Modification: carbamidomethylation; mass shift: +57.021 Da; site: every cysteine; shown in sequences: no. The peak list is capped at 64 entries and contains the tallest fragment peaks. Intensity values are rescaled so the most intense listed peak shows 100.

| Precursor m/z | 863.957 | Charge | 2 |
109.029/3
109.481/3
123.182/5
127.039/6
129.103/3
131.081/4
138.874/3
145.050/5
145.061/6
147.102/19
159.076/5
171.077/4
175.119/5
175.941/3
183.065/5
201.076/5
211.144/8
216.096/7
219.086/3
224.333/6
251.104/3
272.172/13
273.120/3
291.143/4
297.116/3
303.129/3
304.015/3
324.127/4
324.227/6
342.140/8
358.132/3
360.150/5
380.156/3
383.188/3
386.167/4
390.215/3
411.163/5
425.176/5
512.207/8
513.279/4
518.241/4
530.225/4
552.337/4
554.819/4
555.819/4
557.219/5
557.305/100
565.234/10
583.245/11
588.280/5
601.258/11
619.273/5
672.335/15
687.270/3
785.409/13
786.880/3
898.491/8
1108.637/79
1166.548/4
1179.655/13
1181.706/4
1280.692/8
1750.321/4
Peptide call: SAGSGSTAPLLIDPSTPR
Estimated confidence: high
Other possibilities: none close
Protein match: Calcium-transporting ATPase (CHLRE_02g145100v5, A0A2K3E3U6)
Residues: 1165-1182
Precursor neutral mass: 1725.899 Da
Assignments:
109.029/3 = none
109.481/3 = none
123.182/5 = none
127.039/6 = none
129.103/3 = none
131.081/4 = a2
138.874/3 = none
145.050/5 = none
145.061/6 = GS internal
147.102/19 = none
159.076/5 = b2
171.077/4 = none
175.119/5 = y1
175.941/3 = none
183.065/5 = none
201.076/5 = none
211.144/8 = PL internal
216.096/7 = b3
219.086/3 = none
224.333/6 = none
251.104/3 = none
272.172/13 = y2
273.120/3 = AGSG internal
291.143/4 = none
297.116/3 = none
303.129/3 = b4
304.015/3 = none
324.127/4 = none
324.227/6 = PLL internal
342.140/8 = b5-H2O
358.132/3 = none
360.150/5 = b5
380.156/3 = none
383.188/3 = none
386.167/4 = none
390.215/3 = none
411.163/5 = none
425.176/5 = none
512.207/8 = none
513.279/4 = none
518.241/4 = none
530.225/4 = b7-H2O
552.337/4 = PLLID internal
554.819/4 = y10²⁺
555.819/4 = none
557.219/5 = none
557.305/100 = y5
565.234/10 = none
583.245/11 = none
588.280/5 = none
601.258/11 = b8-H2O
619.273/5 = b8
672.335/15 = y6
687.270/3 = none
785.409/13 = y7
786.880/3 = none
898.491/8 = y8
1108.637/79 = y10
1166.548/4 = none
1179.655/13 = y11
1181.706/4 = none
1280.692/8 = none
1750.321/4 = none

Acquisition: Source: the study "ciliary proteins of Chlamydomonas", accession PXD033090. Sample: Chlamydomonas reinhardtii. The study asks how different transition zone proteins control the protein composition of cilia in Chlamydomonas reinhardtii. Cilia were isolated from wild type and three transition zone mutants (tctn1, cep290, nphp4) and profiled by label-free proteomics. Sample details: strain: 21gr (CC-1690, mt+); genotype: wild type; material: cilia. Cleaved with trypsin. Setup: Q Exactive HF, HCD.